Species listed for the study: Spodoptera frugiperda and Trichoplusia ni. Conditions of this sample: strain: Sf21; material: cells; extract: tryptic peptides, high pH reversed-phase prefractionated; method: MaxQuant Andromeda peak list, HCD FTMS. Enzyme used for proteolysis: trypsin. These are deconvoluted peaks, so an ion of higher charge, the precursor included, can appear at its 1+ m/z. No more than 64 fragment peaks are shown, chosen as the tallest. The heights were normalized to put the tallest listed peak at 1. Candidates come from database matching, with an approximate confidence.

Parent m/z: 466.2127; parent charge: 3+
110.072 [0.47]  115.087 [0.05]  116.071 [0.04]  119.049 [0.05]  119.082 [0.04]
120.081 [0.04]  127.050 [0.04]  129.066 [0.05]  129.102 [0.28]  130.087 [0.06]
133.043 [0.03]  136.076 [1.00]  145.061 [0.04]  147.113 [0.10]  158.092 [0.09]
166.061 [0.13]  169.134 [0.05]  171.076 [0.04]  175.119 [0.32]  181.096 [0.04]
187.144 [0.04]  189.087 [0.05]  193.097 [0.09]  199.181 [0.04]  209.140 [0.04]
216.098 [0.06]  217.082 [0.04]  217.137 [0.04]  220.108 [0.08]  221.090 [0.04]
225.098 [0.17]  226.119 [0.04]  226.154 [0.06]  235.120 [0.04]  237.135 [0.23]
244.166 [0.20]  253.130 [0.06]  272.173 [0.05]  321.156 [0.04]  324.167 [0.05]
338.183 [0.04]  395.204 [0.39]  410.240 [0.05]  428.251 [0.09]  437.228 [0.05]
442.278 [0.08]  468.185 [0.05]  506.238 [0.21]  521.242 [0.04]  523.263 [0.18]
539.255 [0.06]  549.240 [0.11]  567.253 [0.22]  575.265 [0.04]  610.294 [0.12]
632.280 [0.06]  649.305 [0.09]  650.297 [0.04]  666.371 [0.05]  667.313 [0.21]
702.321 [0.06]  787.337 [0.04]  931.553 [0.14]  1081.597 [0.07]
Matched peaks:
175.119 → y1 +R
338.183 → y2 +Y
395.204 → y3 +G
523.263 → y4 +Q
610.294 → y5 +S
667.313 → y6 +G
237.135 → b2 +VH
324.167 → b3 +S
567.253 → b6 +EGG
787.337 → b8 +YG
158.092 → y1-NH3
321.156 → y2-NH3
506.238 → y4-NH3
649.305 → y6-H2O
549.240 → b6-H2O
209.140 → a2
539.255 → a6
127.050 → internal GS-H2O
145.061 → internal GS
189.087 → internal SE-CO
193.097 → internal GY-CO
216.098 → internal SQ
217.082 → internal SE
221.090 → internal GY
225.098 → internal HS
110.072 → imm. H
136.076 → imm. Y
Assignment: VHSEGGYGSQGYR, probability 99%
Modified residues: none
Formula: C59H85N19O21
Precursor error: -0.3 ppm
Intensity explained: 64%
Bonds covered: 9 of 12
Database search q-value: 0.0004
Neutral mass: 1395.616 Da
Order not shown by the fragments: V1-H2, E4-G6